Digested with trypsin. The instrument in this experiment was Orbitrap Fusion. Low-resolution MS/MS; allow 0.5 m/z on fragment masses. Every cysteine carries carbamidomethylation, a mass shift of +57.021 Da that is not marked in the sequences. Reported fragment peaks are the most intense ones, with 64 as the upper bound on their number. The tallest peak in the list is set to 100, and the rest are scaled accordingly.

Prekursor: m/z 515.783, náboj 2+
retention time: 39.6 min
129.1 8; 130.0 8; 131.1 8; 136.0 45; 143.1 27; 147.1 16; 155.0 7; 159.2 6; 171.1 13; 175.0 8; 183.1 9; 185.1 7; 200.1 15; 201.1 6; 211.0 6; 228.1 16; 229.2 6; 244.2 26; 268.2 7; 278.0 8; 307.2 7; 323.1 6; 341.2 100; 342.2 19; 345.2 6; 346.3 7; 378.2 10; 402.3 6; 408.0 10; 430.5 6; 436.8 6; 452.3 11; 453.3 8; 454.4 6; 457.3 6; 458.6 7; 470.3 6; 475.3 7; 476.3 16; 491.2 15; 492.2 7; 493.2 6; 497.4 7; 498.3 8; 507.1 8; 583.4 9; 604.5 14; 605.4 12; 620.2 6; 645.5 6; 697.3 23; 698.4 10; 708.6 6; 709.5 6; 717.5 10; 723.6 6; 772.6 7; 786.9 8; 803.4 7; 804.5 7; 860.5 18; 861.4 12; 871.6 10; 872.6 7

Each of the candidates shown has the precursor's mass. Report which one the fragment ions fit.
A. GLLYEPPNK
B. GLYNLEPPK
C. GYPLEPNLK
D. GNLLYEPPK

Select B (GLYNLEPPK). The b and y ions that match come to 5 for A, 9 for B, 1 for C and 5 for D.

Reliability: very high, 99%
Peak assignments:
ion	m/z
y1 +K	147.1
y2 +P	244.2
y3 +P	341.2
y4 +E	470.3
y5 +L	583.4
y6 +N	697.3
y7 +Y	860.5
b2 +GL	171.1
y1-H2O	129.1
y3-H2O	323.1
y4-H2O	452.3
a2	143.1
immonium Y	136.0
y6 iso1	698.4
y7 iso1	861.4